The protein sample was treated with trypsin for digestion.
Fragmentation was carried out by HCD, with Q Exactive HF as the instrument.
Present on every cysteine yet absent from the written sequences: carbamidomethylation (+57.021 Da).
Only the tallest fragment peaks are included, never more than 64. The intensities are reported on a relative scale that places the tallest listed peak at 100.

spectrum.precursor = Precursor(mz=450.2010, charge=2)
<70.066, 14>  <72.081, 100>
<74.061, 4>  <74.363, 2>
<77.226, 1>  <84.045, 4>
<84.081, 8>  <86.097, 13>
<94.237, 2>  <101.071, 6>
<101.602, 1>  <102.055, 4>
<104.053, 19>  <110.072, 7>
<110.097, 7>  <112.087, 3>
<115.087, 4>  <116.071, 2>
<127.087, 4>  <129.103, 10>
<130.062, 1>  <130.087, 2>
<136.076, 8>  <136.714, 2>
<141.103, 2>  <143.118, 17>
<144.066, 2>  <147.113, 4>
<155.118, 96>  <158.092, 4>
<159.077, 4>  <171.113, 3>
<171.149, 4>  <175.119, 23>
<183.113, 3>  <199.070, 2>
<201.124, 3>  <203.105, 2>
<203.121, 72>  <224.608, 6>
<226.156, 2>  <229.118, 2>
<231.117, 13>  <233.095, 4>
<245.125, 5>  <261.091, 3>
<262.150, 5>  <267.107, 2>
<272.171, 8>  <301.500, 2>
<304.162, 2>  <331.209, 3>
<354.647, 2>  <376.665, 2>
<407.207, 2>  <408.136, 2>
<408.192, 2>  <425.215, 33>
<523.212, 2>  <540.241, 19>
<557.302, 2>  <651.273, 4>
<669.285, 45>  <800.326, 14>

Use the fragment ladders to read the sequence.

Precursor record: m/z 450.2010 | charge 2+ | neutral mass 898.387 Da.

y series, C-terminal residue first, counted from water plus a proton (19.018):
y1 175.119: +156.101 = R
y2 262.150: +87.031 = S
y3 425.215: +163.065 = Y
y4 540.241: +115.026 = D
y5 669.285: +129.044 = E
y6 800.326: +131.041 = M
The last y ion falls 99.07 short of MH+, which corresponds to V

With a calculated mass of 898.385 Da, VMEDYSR is the matched peptide.

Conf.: 0.99
Annotation: 72.081 is imm V, 203.121 is a2, 669.285 is y5, 425.215 is y3, 175.119 is y1, 104.053 is imm M, 540.241 is y4, 800.326 is y6, 231.117 is b2, 136.076 is imm Y, 245.125 is y2-NH3, 262.150 is y2, 651.273 is y5-H2O, 84.045 is imm E-H2O, 102.055 is imm E, 158.092 is y1-NH3, 233.095 is internal-ME-CO, 261.091 is internal-ME, 112.087 is imm R-NH3, 408.192 is y3-NH3, 407.207 is y3-H2O, 523.212 is y4-NH3